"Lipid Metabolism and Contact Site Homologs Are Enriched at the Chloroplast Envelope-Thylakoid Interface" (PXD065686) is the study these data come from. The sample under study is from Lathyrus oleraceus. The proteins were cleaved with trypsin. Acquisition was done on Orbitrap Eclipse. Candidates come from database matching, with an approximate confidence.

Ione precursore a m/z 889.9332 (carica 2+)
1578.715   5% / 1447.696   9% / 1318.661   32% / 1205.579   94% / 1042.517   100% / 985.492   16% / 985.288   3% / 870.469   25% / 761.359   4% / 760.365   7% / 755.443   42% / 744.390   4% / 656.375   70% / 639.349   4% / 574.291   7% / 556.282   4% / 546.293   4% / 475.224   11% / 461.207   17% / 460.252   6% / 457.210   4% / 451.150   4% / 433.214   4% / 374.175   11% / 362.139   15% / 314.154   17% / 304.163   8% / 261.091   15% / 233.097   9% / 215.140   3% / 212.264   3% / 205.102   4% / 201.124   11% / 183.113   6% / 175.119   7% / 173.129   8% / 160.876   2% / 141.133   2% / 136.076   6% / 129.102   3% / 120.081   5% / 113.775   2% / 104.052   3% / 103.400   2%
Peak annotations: 175.12 (y1+ +R), 304.16 (y2+ +E), 460.25 (y4+ +GV), 656.38 (y6+ +PV), 755.44 (y7+ +V), 870.47 (y8+ +D), 985.49 (y9+ +D), 1042.52 (y10+ +G), 1205.58 (y11+ +Y), 1318.66 (y12+ +L), 1447.70 (y13+ +E), 201.12 (b2+ +VT), 461.21 (b4+ +ME), 574.29 (b5+ +L), 639.35 (y6-NH3+), 183.11 (b2-H2O+), 314.15 (b3-H2O+), 556.28 (b5-H2O+), 173.13 (a2+), 433.21 (a4+), 546.29 (a5+), 205.10 (int TM-CO), 233.10 (int TM), 261.09 (int ME), 362.14 (int TME), 374.18 (int MEL), 475.22 (int TMEL), 104.05 (imm. M), 136.08 (imm. Y)
Possible sequences:
  VTMELYGDDVPVGVER [confident, 99%]
Modifications: none | Molecular formula: C77H123N19O27S | Precursor mass error: -2.1 ppm | Matched intensity: 91% | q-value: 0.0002 | Protein: PPIase cyclophilin-type domain-containing protein (KIW84_041491, A0A9D4XD10) | Position in protein: 114-129 | Order taken from the database: V1-T2, P11-V12, G13-V14